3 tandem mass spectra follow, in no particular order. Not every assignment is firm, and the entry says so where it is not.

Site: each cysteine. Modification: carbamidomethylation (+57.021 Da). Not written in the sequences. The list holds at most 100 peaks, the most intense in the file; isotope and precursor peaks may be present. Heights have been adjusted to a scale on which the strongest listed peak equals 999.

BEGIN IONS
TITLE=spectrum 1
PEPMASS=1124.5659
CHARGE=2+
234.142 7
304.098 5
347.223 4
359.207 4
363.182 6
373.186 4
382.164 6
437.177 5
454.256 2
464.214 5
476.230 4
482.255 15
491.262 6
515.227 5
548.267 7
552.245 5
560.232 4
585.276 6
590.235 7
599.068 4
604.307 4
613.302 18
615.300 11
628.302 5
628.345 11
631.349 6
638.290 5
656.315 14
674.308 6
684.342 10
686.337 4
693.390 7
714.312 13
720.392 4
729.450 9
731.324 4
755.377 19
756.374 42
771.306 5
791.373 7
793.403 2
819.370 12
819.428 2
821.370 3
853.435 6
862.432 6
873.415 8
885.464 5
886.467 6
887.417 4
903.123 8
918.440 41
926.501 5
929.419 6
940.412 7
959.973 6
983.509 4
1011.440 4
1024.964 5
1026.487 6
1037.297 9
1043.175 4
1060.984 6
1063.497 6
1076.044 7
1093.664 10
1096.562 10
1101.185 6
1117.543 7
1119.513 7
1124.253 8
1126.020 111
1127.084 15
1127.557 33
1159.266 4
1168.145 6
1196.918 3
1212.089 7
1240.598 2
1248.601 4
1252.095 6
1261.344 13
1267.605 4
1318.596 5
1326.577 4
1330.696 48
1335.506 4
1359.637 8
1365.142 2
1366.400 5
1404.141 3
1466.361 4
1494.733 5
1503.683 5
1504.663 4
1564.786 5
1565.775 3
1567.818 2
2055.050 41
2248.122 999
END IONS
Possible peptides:
- VPDGIMAAYPVTTLQSSASPSR (0.60)
Fragment annotation: 2248.122: p, 1330.696: y13, 918.440: b9, 755.377: b8, 613.302: b6, 684.342: b7, 1117.543: y11-NH3, 674.308: y7-NH3, 1564.786: y15, 604.307: y6, 359.207: y3

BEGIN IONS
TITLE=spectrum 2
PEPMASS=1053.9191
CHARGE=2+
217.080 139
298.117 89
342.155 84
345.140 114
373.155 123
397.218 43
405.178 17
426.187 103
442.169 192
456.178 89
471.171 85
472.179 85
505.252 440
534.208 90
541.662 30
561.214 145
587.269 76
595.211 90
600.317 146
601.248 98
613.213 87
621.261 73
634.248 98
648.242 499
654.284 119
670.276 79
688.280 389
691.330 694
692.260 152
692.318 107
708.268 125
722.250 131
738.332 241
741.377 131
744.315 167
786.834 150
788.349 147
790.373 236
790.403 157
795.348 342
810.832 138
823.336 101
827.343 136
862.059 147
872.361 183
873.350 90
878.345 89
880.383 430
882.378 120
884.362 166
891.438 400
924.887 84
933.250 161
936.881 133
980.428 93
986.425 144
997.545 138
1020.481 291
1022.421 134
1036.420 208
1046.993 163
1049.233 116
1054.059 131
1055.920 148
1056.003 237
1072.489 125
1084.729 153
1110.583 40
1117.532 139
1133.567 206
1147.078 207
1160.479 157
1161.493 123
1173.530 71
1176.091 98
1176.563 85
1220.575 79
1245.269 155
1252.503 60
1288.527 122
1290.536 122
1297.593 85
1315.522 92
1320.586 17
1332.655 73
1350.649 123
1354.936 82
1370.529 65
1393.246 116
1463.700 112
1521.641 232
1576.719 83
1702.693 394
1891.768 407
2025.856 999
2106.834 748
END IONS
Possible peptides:
- SEMGPWMENYSGPYGDMR (0.90)
Fragment annotation: 2106.834: p, 1702.693: y14, 688.280: b6, 795.348: y7, 738.332: y6, 217.080: b2, 936.881: y16-H2O^2, 1288.527: y11, 882.378: y8, 670.276: b6-H2O

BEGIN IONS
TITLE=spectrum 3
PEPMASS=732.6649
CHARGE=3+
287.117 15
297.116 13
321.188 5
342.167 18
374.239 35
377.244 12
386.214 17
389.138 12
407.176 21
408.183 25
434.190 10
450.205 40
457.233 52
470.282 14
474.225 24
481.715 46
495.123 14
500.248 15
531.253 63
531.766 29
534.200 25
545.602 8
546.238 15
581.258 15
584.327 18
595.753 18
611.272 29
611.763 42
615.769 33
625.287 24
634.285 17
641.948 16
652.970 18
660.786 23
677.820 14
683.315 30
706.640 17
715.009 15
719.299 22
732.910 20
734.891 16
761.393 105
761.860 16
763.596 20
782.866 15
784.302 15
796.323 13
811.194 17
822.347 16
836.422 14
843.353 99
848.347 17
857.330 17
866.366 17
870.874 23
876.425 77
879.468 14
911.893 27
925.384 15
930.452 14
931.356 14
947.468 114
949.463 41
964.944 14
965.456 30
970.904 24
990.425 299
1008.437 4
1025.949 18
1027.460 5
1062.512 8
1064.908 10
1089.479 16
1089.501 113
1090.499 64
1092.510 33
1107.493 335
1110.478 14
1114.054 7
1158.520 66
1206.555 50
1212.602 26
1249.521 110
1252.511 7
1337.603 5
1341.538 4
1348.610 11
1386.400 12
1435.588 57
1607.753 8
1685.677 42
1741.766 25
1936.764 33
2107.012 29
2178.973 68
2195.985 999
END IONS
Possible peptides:
- YRHPECFVCADCNLNLK (0.99)
Fragment annotation: 2195.985: p, 1107.493: y9, 990.425: b7, 947.468: y8, 1089.501: b8, 1249.521: b9, 761.393: y6, 843.353: b6, 876.425: y7, 1090.499: b8 13C, 1435.588: b11, 457.233: b3, 1206.555: y10, 374.239: y3, 1936.764: b15, 683.315: b5, 911.893: b14^2, 534.200: int PECF, 474.225: y8^2, 660.786: b10^2, 407.176: int CFV, 342.167: b5^2, 1089.479: y9-H2O, 930.452: y8-NH3, 1008.437: y16-NH3^2

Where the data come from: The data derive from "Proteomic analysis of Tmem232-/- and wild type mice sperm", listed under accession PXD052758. Source organism: Mus musculus. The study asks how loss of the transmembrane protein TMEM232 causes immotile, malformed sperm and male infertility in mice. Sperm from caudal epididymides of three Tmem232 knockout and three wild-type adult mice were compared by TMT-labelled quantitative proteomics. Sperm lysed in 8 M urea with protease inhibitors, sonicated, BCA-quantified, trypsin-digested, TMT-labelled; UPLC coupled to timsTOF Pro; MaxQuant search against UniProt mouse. Proteins were proteolysed with trypsin. Acquired on timsTOF Pro. Where isotope peaks gave a fragment's charge, it was converted to its singly charged m/z.